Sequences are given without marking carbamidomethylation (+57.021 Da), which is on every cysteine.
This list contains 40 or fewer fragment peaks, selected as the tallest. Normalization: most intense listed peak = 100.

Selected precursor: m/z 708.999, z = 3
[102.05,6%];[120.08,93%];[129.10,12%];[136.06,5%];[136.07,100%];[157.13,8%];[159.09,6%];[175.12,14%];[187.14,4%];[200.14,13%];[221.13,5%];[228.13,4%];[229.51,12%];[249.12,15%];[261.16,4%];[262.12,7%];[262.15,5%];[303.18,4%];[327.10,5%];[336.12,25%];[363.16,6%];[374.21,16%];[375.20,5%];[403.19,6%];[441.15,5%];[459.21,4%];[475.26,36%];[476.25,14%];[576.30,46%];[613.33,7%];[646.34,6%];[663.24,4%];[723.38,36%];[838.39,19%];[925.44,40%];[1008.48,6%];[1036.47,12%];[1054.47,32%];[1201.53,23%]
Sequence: GDYITFNLFESDFTTAQR
Assignment confidence: 99%
Close rivals: n/a
Mods: none
Chemical formula: C96H137N23O32
Monoisotopic mass: 2123.9800 Da
Explained intensity: 84%
Cleavages seen: 11 of 17
Species: Vibrio cholerae
Observed mass: 2123.975 Da
Order not fixed by the main ion series: G1-Y3, I4-L8
Peak annotations:
mz,ion
175.12,y1
303.18,y2
374.21,y3
475.26,y4
576.30,y5
723.38,y6
838.39,y7
925.44,y8
1054.47,y9
1201.53,y10
336.12,b3
1036.47,y9-18
200.14,internal NL-28
221.13,internal TF-28
228.13,internal NL
249.12,internal TF
261.16,internal LF
262.12,internal FN
363.16,internal TFN
375.20,internal FNL
102.05,E immonium
120.08,F immonium
136.07,Y immonium

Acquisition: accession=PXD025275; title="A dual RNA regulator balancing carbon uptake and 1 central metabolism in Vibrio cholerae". The biological material was derived from Vibrio cholerae O1 biovar El Tor str. N16961. Recorded for this sample: material: cell lysate immunoprecipitate; genotype: wild type with SPA-tagged vcdP over-expression plasmid; treatment: anti-FLAG pull-down; medium: LB; time: mid-log phase. Proteins were cut into peptides with trypsin. Recorded with HCD fragmentation (instrument: Q Exactive Plus).